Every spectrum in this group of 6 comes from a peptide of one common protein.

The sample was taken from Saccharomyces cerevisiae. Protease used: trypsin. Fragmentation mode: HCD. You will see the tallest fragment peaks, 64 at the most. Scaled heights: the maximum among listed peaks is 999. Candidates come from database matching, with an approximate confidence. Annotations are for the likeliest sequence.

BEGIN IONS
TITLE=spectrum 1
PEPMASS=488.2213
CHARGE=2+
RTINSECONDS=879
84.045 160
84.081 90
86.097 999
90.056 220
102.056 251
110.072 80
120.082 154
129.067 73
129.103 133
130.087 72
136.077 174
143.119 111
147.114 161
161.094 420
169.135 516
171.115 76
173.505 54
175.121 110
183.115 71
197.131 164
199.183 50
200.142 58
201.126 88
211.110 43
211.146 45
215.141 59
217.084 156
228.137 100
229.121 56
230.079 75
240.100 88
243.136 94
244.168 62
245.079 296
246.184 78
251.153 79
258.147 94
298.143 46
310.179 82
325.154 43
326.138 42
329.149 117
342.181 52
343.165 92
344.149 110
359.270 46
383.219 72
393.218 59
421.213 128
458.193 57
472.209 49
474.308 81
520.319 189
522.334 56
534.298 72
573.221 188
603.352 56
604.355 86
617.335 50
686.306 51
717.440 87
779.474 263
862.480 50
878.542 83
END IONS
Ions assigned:
90.056,y1
161.094,y2
245.079,b2
344.149,b3
458.193,b4
573.221,b5
686.306,b6
326.138,b3-H2O
217.084,a2
325.154,int. EVN-H2O
329.149,int. VND
343.165,int. EVN
472.209,int. NDLE
84.045,imm(E-H2O)
86.097,imm(L/I)
102.056,imm(E)
Ranked matches: {"DEVNDLEAA": "99%"}

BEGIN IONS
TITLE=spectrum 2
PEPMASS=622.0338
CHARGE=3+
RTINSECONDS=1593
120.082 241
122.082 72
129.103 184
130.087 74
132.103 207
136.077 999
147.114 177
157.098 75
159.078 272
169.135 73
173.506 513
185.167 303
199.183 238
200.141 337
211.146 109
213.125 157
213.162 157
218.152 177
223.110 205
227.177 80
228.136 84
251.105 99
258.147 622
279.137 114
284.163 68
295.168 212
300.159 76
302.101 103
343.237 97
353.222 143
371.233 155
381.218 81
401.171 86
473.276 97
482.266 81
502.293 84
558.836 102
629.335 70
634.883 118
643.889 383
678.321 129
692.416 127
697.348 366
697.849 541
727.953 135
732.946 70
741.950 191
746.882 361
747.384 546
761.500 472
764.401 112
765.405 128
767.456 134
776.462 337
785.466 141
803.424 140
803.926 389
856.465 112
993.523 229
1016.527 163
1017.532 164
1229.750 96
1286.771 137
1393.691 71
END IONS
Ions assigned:
132.103,y1
295.168,y2
300.159,b3
502.293,b9^2+
558.836,b10^2+
1229.750,b11
1286.771,b12
643.889,b12^2+
692.416,b13^2+
741.950,b14^2+
785.466,b15^2+
634.883,b12-H2O^2+
732.946,b14-H2O^2+
776.462,b15-H2O^2+
284.163,int. PVS
136.077,imm(Y)
Ranked matches: {"ELGIHTRPVLLGPVSYL": "99%"}

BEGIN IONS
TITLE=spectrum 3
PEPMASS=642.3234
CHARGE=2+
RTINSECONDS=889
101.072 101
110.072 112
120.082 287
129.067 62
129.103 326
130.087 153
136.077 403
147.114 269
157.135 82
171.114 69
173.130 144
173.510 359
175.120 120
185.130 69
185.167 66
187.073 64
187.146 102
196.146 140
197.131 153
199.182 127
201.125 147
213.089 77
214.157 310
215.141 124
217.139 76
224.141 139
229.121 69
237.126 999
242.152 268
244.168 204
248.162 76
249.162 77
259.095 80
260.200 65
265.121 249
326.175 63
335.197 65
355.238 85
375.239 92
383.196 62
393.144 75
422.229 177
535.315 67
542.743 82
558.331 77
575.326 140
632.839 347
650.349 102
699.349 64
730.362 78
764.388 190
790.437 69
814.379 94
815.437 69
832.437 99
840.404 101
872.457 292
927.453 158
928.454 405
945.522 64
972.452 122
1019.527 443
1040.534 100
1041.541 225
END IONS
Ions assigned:
147.114,y1
244.168,y2
558.331,y5
815.437,y7
872.457,y8
1019.527,y9
265.121,b2
129.103,y1-H2O
130.087,y1-NH3
237.126,a2
101.072,imm(Q)
120.082,imm(F)
136.077,imm(Y)
Ranked matches: {"TYFGEQSNLPK": "99%"}

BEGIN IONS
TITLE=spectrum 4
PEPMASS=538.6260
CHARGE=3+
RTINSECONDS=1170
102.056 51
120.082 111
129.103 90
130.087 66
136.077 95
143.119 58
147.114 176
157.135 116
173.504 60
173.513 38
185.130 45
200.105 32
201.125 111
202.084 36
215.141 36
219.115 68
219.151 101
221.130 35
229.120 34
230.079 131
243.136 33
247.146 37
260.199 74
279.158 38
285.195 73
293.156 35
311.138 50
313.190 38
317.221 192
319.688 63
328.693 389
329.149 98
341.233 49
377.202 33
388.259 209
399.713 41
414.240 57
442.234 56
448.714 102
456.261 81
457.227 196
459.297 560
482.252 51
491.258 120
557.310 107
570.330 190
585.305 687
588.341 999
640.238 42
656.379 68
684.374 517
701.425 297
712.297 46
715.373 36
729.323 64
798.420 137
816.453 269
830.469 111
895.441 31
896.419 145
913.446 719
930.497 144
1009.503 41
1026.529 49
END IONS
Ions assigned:
147.114,y1
260.199,y2
317.221,y3
388.259,y4
459.297,y5
588.341,y6
701.425,y7
816.453,y8
930.497,y9
715.373,y13^2+
185.130,b2
341.233,b3
456.261,b4
585.305,b5
293.156,b5^2+
684.374,b6
798.420,b7
399.713,b7^2+
913.446,b8
457.227,b8^2+
1026.529,b9
129.103,y1-H2O
130.087,y1-NH3
570.330,y6-H2O
895.441,b8-H2O
896.419,b8-NH3
448.714,b8-NH3^2+
1009.503,b9-NH3
157.135,a2
557.310,a5
656.379,a6
200.105,int. AAG
201.125,int. EV-CO
202.084,int. ND-CO
215.141,int. LE-CO
229.120,int. EV
230.079,int. ND
243.136,int. LE
313.190,int. AAGI
329.149,int. VND
442.234,int. VNDL
102.056,imm(E)
Ranked matches: {"ALRDEVNDLEAAGIK": "99%"}

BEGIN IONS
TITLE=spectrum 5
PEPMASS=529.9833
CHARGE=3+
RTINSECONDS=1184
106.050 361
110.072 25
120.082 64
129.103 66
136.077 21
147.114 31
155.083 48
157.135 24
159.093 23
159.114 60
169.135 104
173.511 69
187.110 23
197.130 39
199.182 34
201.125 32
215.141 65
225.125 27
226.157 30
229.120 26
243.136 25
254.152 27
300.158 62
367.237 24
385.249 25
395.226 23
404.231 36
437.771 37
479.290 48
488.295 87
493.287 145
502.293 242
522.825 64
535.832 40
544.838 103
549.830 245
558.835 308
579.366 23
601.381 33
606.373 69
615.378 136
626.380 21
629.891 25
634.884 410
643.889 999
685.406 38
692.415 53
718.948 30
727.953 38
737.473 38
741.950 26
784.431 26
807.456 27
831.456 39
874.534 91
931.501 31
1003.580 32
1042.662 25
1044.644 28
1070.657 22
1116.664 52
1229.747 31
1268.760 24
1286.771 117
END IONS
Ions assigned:
106.050,y1
243.136,b2
300.158,b3
807.456,b7
404.231,b7^2+
1003.580,b9
502.293,b9^2+
1116.664,b10
558.835,b10^2+
1229.747,b11
615.378,b11^2+
1286.771,b12
643.889,b12^2+
692.415,b13^2+
741.950,b14^2+
187.110,y2-H2O
225.125,b2-H2O
493.287,b9-H2O^2+
549.830,b10-H2O^2+
606.373,b11-H2O^2+
1268.760,b12-H2O
634.884,b12-H2O^2+
215.141,a2
155.083,int. GP
169.135,int. PV-CO
197.130,int. PV
254.152,int. GPV
367.237,int. LGPV
110.072,imm(H)
Ranked matches: {"ELGIHTRPVLLGPVS": "99%"}

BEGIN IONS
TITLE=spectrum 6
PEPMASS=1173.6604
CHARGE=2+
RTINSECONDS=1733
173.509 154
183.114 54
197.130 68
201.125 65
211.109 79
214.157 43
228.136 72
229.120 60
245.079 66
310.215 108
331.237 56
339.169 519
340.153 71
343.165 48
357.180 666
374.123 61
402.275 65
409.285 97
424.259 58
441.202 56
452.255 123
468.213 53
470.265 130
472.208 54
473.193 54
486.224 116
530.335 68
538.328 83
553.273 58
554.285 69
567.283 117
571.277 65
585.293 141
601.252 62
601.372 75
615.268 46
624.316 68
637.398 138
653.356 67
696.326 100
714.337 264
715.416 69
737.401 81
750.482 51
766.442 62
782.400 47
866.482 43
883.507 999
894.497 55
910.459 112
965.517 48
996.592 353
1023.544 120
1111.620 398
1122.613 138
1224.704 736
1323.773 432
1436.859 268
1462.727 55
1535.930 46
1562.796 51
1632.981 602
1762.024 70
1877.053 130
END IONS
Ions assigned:
331.237,y3
402.275,y4
530.335,y5
601.372,y6
715.416,y7
883.507,y9
996.592,y10
1111.620,y11
1224.704,y12
1323.773,y13
1436.859,y14
1535.930,y15
1632.981,y16
1762.024,y17
1877.053,y18
229.120,b2
357.180,b3
470.265,b4
585.293,b5
714.337,b6
910.459,b8
1023.544,b9
1122.613,b10
866.482,y9-NH3
211.109,b2-H2O
339.169,b3-H2O
340.153,b3-NH3
452.255,b4-H2O
567.283,b5-H2O
696.326,b6-H2O
201.125,a2
197.130,int. PV
228.136,int. VQ
245.079,int. DE
310.215,int. PVL
409.285,int. PVLV
441.202,int. DEPV
486.224,int. QIDE
553.273,int. PANAQA
637.398,int. PVLVLD
Ranked matches: {"EVQIDEPVLVLDLPANAQAAIK": "99%"}

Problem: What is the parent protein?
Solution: 5-methyltetrahydropteroyltriglutamate--homocysteine methyltransferase (MET6, P05694).

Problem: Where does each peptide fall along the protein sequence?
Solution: ELGIHTRPVLLGPVS (156-170), ELGIHTRPVLLGPVSYL (156-172), EVQIDEPVLVLDLPANAQAAIK (211-232), TYFGEQSNLPK (236-246), ALRDEVNDLEAAGIK (593-607), DEVNDLEAA (596-604).

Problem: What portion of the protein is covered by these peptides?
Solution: 65 of its 767 residues (8%).